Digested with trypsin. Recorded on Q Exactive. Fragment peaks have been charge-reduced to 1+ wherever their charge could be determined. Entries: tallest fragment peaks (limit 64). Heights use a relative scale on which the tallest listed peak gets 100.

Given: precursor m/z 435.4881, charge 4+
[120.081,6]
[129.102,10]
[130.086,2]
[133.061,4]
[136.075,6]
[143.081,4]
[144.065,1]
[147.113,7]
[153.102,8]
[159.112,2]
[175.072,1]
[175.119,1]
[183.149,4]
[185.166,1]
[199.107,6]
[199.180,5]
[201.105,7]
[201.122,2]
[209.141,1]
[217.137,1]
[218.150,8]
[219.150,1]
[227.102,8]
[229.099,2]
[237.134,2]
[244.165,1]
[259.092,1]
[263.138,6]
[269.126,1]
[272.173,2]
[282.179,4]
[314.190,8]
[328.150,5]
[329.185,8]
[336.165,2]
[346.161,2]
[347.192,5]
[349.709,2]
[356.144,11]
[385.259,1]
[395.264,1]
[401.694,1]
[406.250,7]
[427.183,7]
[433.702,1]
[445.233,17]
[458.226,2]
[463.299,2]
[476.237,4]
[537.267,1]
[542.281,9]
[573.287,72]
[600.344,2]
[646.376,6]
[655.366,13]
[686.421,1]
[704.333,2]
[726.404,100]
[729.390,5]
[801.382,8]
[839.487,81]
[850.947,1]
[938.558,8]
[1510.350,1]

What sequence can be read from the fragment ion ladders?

The precursor m/z of 435.4881 at charge 4+ translates to a neutral mass of 1737.923 Da.

The y series goes from the C-terminus, and its starting value is water plus a proton (19.018):
y1 147.113: +128.095 = K
y2 218.150: +71.037 = A
y3 347.192: +129.042 = E
y4 476.237: +129.045 = E
y5 573.287: +97.050 = P
y6 704.333: +131.046 = M
y7 801.382: +97.049 = P
Subtract the last y ion from the whole peptide (MH+): 937.55 = a gap of unknown composition

b-ion series, N-terminus onward, starting at 1.007 (a proton):
b(n) 346.161: +345.154 = a gap of unknown composition
b(n) 445.233: +99.072 = V
b(n) 542.281: +97.048 = P
b(n) 655.366: +113.085 = L/I
b(n) 726.404: +71.038 = A
b(n) 839.487: +113.083 = L/I
b(n) 938.558: +99.071 = V

Partial sequence: [345.154 Da]VPLALVPMPEEAK. Read L as L or I.

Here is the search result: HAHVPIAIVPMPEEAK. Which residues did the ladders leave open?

HAH weighs 345.155, for the gap of 345.154.
Total: 1737.924 Da calculated, 1737.923 Da from the precursor.

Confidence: confident
Peaks accounted for:
* 726.404 = b7
* 839.487 = b8
* 573.287 = y5
* 445.233 = b4
* 655.366 = b6
* 356.144 = internal-PEE
* 129.102 = y1-18
* 542.281 = b5
* 227.102 = internal-PE
* 218.150 = y2
* 938.558 = b9
* 801.382 = y7
* 329.185 = y3-18
* 147.113 = y1
* 427.183 = internal-PEEA
* 201.105 = internal-PM-28
* 199.107 = internal-PE-28
* 347.192 = y3
* 328.150 = b3-18
* 476.237 = y4
* 282.179 = internal-PIA
* 704.333 = y6
* 346.161 = b3
* 237.134 = internal-HV
* 130.086 = y1-17
* 458.226 = y4-18
* 229.099 = internal-PM
* 201.122 = y2-17
* 259.092 = internal-EE
* 395.264 = internal-PIAI
* 209.141 = internal-HV-28